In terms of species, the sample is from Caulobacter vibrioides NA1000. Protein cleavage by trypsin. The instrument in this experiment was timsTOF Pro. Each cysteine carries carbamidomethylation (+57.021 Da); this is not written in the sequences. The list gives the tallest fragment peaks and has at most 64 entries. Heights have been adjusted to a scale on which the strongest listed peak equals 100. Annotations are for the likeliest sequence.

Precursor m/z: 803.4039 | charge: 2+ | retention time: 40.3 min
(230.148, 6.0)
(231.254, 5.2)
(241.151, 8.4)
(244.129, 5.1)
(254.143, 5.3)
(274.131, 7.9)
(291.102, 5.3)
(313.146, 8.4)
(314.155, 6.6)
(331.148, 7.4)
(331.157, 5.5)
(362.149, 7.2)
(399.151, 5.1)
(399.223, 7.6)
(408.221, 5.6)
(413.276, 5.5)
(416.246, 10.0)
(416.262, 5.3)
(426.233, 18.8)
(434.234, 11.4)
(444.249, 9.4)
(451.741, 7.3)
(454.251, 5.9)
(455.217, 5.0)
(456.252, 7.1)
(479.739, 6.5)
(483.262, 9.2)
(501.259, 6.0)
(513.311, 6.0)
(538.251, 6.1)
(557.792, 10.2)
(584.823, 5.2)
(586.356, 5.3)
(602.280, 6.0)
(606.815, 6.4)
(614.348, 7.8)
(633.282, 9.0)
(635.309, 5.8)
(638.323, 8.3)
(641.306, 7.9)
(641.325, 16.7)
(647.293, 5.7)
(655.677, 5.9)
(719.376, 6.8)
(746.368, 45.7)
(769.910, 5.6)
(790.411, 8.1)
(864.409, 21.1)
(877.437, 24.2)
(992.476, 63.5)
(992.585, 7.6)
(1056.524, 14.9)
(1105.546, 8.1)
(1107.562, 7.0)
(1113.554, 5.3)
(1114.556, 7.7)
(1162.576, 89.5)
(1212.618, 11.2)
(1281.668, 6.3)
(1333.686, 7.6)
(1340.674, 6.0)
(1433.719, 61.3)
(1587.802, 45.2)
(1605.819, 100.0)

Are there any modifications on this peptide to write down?
No modification to report.

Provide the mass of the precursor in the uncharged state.
1604.793 Da, obtained as 2 × (m/z − 1.00728).

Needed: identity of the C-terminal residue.
K (lysine).

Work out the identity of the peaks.
y11 (1162.576), y9 (992.476), y14 (1433.719), y8 (877.437), b5-H2O (426.233), y3 (434.234), a5 (416.246), b5 (444.249), b6-H2O (483.262), b4-H2O (313.146), y12^2 (638.323), y7 (790.411), y10 (1105.546), b7 (614.348), LGID internal (399.223), y2-H2O (230.148), b14-H2O (1340.674), b6 (501.259), b4 (331.157), a7 (586.356)

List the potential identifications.
#1 TATGLGIDSGDLAWTK - 99%

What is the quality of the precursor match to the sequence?
Computed m/z 803.4096, giving -7.1 ppm error.

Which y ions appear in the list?
y3, y7, y8, y9, y10, y11, y12 and y14.

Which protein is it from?
Conserved hypothetical cytosolic protein (CCNA_01139, A0A0H3C6K4), residues 54 to 69.